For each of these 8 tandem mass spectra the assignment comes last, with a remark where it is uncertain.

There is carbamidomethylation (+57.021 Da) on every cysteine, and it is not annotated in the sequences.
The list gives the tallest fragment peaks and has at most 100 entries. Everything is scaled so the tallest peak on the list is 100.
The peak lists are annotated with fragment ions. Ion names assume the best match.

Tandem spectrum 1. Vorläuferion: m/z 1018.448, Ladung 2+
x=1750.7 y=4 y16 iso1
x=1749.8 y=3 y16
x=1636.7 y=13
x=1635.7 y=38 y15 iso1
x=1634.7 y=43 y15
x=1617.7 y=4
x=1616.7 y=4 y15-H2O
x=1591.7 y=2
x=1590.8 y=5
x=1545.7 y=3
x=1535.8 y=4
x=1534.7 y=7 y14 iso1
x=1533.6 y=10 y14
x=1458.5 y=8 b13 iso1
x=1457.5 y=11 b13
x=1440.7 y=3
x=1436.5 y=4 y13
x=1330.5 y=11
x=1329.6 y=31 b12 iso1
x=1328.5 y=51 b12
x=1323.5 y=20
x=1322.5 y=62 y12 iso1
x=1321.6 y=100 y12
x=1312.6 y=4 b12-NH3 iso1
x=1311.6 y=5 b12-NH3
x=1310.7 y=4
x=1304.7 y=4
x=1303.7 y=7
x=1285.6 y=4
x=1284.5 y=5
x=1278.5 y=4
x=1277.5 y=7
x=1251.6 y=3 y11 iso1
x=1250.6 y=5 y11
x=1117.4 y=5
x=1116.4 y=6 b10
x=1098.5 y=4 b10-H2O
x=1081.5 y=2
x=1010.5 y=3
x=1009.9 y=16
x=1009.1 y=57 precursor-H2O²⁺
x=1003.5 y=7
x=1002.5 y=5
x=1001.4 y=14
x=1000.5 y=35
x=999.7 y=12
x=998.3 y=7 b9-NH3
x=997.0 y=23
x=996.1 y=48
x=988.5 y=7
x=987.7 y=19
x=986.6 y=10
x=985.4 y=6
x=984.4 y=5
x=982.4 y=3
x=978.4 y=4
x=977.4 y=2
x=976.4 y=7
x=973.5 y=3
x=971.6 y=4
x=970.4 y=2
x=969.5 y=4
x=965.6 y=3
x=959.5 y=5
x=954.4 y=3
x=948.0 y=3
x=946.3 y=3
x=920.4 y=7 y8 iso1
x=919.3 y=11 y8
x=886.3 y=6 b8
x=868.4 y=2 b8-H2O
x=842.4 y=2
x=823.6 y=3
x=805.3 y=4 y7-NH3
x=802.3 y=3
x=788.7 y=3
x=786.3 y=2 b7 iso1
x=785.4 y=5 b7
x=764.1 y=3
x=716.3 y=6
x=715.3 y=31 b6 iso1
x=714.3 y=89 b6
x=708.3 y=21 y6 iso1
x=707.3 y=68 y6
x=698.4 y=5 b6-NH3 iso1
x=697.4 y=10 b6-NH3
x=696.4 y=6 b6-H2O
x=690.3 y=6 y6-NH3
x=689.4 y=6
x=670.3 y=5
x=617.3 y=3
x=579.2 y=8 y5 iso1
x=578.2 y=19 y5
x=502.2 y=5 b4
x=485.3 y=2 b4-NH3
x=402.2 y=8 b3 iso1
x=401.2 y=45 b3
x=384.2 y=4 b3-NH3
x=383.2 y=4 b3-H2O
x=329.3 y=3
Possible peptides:
1) REDTPDATETPDESQSTR with an M+1 precursor - 0.99
Calculated monoisotopic mass: 2033.8774 Da
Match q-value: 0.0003
Residues the ladder does not order: R1-E2, E9-T10, P11-D12, S14-R18

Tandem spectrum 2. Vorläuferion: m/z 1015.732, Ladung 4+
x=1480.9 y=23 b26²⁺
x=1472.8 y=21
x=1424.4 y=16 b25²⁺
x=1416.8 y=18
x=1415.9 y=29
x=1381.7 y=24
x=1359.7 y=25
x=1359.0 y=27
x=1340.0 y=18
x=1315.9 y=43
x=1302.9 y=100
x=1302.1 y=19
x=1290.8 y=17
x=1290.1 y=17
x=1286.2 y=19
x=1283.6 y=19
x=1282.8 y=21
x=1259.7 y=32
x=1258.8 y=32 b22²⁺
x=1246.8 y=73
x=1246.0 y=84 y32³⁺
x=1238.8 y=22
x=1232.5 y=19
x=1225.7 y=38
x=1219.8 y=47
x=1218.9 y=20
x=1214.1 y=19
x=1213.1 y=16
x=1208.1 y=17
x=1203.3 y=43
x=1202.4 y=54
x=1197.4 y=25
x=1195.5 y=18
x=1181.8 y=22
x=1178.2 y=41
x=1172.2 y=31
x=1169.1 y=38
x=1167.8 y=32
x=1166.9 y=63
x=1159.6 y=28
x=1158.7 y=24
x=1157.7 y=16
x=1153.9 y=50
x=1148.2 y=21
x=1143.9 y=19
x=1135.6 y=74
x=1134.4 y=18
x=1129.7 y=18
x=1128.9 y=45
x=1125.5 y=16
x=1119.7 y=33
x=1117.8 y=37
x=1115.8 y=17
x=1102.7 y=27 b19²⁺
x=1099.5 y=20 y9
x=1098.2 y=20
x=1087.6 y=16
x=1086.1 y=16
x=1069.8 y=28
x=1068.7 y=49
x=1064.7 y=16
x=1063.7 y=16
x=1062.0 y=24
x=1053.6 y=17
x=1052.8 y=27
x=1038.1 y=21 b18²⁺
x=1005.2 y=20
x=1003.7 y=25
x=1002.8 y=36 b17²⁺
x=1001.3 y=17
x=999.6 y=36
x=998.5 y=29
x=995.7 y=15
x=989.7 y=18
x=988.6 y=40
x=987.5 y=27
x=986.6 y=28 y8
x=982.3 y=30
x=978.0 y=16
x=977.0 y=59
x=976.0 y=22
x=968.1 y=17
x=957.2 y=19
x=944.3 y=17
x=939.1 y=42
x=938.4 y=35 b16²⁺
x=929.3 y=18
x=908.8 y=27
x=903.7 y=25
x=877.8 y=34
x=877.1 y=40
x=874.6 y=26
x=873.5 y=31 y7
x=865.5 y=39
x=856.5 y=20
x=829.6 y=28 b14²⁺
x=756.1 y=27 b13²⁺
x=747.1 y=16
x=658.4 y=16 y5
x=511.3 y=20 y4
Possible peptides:
1) PEPEHM(ox)EEGEVETFAFQAEIAQLMSLIINTFYSNK with an M+1 precursor - 0.80
2) another sequence or form - 0.20

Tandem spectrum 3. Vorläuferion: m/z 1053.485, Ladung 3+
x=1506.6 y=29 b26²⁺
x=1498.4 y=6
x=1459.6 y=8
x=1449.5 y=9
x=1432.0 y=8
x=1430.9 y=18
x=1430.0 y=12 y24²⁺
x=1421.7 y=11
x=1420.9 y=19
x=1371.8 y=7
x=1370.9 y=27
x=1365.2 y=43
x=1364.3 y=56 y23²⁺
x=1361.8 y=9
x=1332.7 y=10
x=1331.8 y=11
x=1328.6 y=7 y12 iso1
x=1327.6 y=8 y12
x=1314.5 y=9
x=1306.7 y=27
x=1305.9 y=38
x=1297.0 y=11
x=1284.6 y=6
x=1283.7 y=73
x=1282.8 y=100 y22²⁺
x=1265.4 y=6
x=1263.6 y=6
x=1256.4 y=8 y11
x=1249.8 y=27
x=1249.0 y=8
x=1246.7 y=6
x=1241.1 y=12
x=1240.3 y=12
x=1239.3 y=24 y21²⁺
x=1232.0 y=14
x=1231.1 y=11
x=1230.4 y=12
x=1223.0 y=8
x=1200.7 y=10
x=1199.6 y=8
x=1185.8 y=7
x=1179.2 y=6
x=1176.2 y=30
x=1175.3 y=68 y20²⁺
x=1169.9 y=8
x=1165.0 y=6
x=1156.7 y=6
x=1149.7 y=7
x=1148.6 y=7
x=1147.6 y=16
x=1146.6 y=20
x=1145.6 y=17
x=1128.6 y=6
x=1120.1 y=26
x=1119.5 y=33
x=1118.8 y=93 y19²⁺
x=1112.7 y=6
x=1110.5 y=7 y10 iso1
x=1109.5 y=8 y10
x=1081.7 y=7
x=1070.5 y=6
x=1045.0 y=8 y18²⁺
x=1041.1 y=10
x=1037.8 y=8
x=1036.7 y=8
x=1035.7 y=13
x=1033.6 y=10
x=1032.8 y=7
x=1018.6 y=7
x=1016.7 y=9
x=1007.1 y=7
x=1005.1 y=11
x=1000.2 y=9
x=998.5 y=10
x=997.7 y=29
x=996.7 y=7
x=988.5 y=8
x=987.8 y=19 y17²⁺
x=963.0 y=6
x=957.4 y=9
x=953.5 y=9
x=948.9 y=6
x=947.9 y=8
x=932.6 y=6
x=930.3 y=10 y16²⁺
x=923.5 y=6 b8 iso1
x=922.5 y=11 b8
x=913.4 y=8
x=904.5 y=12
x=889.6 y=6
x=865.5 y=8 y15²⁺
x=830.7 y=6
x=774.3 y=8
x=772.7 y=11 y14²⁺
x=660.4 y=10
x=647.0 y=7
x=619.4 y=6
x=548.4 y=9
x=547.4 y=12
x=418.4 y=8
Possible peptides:
1) LGEMYSQLFDDEWSEAFEAFKDSTIAK with an M+1 precursor - 0.98
Calculated monoisotopic mass: 3156.4274 Da
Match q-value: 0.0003
Residues the ladder does not order: L1-E3, S14-E15, E18-A26

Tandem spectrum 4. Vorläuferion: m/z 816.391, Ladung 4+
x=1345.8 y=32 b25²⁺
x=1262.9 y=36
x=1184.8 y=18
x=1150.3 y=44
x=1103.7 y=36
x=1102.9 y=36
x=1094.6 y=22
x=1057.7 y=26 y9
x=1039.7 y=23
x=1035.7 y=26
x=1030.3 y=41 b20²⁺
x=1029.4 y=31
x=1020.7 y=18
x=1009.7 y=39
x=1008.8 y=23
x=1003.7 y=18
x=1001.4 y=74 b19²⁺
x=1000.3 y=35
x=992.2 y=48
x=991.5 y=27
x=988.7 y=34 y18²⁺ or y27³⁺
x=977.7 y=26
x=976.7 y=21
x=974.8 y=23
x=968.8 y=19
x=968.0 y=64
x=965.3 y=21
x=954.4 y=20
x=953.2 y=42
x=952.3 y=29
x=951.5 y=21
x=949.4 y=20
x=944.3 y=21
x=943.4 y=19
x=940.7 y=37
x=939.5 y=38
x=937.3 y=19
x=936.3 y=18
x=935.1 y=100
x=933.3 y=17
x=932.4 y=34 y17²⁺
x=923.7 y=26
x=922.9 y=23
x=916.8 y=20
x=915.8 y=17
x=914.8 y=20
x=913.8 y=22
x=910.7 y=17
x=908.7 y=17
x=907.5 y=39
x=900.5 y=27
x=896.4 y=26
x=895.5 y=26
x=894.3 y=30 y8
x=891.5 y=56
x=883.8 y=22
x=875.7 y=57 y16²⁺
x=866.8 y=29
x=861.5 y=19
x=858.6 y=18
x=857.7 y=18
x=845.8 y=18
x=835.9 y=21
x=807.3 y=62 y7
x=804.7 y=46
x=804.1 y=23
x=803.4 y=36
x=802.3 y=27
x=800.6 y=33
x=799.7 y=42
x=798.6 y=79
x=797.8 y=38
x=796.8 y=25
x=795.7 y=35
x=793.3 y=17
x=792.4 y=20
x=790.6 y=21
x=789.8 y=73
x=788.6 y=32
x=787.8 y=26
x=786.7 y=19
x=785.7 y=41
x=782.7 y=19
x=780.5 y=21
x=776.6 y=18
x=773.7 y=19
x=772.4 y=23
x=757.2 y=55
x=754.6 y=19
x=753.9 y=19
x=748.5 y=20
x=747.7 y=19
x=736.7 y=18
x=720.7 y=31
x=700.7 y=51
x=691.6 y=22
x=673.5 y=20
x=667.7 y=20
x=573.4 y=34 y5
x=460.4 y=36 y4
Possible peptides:
1) LGEAHSQ(deam)TEMSDLIGQFGVGFYSSFLVADR - 0.40
2) LGEAHSQTEMSDLIGQFGVGFYSSFLVADR with an M+1 precursor - 0.40
3) LGEAHSQTEMSDLIGQ(deam)FGVGFYSSFLVADR - 0.10

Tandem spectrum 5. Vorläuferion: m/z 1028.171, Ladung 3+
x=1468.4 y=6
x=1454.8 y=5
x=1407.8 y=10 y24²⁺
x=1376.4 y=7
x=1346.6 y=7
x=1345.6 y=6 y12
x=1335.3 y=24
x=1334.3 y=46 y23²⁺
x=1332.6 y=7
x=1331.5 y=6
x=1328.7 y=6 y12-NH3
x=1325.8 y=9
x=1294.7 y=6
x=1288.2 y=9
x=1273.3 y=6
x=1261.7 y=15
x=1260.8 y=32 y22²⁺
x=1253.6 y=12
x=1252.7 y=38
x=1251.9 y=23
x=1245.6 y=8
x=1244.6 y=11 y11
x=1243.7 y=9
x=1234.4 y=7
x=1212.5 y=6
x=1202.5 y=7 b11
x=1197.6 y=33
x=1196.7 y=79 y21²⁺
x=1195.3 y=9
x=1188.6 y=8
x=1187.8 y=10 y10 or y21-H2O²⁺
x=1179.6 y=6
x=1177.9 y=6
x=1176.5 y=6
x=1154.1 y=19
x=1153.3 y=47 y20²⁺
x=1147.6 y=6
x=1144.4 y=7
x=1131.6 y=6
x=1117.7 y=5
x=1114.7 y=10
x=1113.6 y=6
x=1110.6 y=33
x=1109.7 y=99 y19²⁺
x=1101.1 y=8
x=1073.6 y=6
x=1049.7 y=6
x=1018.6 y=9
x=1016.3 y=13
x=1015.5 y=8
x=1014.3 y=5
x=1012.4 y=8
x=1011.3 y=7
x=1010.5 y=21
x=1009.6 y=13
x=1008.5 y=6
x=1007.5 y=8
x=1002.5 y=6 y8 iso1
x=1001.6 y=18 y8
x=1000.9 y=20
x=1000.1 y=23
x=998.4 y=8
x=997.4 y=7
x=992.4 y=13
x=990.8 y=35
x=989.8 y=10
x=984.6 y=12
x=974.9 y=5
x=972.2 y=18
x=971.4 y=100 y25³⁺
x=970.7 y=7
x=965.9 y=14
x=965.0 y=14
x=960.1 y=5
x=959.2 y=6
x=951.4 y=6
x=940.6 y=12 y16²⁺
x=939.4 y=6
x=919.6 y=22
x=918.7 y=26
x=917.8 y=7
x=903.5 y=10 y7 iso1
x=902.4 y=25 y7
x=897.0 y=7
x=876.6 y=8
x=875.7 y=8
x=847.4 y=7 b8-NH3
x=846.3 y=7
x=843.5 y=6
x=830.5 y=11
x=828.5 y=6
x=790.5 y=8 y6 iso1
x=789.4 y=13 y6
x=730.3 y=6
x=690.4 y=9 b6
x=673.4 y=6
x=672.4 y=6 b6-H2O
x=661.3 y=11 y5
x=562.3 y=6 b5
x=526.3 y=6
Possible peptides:
1) IGPFFQSSPQLENQYTGDAVLQSYVHR with an M+1 precursor - 0.60
2) IGPFFQSSPQLEN(deam)QYTGDAVLQSYVHR - 0.10
3) IGPFFQSSPQLENQ(deam)YTGDAVLQSYVHR - 0.10
4) another sequence or form - 0.20

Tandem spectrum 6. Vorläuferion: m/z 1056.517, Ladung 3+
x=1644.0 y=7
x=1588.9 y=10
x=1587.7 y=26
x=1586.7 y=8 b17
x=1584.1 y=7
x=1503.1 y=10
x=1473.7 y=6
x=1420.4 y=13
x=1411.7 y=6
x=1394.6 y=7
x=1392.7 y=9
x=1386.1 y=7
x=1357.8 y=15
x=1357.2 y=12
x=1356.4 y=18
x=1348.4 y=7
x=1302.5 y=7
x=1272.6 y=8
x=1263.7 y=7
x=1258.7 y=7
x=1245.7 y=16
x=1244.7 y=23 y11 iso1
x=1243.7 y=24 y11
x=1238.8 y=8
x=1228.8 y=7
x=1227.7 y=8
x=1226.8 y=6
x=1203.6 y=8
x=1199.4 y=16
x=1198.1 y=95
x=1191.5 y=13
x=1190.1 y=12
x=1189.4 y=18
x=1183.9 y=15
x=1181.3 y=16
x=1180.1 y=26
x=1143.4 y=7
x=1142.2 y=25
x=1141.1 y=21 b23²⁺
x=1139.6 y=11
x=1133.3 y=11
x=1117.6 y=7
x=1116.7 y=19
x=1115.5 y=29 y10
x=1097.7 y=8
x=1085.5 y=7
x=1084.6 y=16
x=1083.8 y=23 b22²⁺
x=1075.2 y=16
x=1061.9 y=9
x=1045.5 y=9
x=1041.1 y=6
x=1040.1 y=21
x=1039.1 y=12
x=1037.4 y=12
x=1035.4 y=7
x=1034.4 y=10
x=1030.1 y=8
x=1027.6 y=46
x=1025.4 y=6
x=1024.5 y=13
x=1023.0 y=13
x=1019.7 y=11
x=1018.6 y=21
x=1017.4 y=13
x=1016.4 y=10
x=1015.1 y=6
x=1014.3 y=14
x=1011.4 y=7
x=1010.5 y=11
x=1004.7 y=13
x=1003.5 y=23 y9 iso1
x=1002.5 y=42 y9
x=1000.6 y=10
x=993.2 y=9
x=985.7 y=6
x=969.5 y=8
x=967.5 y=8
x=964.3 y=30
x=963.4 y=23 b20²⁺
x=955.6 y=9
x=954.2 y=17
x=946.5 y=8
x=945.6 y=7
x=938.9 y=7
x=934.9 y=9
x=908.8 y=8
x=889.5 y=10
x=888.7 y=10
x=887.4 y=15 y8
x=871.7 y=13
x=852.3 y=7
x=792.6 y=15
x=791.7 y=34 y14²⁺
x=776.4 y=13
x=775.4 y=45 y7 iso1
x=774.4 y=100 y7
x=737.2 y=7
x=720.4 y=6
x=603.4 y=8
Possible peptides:
1) AGSNAGGQVSHGTFSNNPQIQIN(deam)IPSEQSVK - 0.65
2) AGSNAGGQVSHGTFSNNPQIQINIPSEQ(deam)SVK - 0.05
3) another sequence or form - 0.30
The peaks do not settle the modification site.

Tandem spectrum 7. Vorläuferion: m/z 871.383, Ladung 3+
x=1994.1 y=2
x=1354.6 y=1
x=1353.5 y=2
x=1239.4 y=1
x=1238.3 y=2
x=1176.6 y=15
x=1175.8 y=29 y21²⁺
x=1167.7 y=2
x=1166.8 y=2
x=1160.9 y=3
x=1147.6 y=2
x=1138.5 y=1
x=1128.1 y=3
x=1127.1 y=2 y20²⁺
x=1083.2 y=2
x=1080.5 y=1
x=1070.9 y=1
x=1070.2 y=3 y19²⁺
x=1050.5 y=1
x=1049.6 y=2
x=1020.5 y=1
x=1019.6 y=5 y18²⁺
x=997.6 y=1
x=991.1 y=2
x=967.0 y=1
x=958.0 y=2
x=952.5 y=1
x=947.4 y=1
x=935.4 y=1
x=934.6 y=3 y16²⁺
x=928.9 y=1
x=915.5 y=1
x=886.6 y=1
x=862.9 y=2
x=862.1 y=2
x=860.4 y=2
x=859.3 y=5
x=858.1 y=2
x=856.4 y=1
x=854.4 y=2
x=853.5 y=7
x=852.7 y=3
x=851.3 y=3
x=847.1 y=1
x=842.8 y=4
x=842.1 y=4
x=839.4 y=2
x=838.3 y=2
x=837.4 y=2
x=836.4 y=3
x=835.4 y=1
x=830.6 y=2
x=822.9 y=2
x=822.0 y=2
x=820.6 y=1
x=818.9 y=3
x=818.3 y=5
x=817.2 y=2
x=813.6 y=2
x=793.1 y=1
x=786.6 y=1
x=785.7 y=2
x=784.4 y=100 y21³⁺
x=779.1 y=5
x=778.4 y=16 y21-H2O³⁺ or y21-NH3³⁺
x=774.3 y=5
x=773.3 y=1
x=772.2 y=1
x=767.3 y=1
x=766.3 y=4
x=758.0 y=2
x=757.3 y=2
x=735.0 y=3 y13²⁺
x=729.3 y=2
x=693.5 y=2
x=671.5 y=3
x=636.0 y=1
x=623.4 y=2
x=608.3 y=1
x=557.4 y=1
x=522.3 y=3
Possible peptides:
1) FNPNTGLNERN(deam)GTDQDASALCCR with an M+1 precursor - 0.55
2) FNPNTGLN(deam)ERNGTDQDASALCCR with an M+1 precursor - 0.20
3) another sequence or form - 0.25

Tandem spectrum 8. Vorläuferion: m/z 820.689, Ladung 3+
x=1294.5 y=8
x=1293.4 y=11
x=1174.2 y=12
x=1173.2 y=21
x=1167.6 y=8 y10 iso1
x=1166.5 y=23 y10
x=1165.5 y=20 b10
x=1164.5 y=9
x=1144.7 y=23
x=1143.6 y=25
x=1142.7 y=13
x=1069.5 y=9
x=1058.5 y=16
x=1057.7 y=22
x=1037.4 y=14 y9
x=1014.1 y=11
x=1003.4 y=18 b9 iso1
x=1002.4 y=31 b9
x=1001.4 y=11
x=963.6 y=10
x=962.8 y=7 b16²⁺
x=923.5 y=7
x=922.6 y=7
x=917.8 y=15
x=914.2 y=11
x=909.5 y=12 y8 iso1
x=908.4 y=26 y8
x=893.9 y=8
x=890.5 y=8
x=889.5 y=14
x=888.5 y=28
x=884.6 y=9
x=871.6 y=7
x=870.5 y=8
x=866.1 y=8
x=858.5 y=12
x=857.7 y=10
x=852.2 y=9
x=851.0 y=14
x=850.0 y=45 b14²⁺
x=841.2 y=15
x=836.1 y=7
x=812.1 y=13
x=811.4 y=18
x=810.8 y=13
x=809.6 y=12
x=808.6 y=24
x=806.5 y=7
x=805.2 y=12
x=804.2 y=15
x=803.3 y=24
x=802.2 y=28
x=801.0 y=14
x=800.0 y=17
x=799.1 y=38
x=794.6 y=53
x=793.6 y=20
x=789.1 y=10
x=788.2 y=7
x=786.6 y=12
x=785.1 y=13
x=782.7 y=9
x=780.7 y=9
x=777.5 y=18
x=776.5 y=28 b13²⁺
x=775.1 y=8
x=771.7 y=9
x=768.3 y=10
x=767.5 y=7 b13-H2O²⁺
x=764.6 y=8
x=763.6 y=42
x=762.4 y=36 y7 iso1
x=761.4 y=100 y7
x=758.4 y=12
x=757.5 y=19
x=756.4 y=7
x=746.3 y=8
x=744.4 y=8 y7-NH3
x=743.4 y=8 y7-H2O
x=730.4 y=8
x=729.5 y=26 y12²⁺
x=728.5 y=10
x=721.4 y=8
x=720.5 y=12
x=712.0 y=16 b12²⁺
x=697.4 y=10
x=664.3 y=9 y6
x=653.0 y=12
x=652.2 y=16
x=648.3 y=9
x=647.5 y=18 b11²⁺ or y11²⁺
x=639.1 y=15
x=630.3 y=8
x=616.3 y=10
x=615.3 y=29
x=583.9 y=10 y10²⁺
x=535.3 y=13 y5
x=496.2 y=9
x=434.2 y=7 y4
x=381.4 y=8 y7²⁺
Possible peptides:
1) SDVVHSYDVYQEEM(ox)PETGTTR with an M+1 precursor - 0.55
2) SDVVHSYDVYQ(deam)EEM(ox)PETGTTR - 0.30
The extra dalton could be deamidation or an isotope peak.

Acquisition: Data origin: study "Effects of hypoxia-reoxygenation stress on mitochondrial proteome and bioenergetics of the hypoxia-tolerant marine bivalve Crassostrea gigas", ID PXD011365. The analysed material came from Magallana gigas. The digest was prepared with trypsin. Fragment tolerance: 0.5 m/z.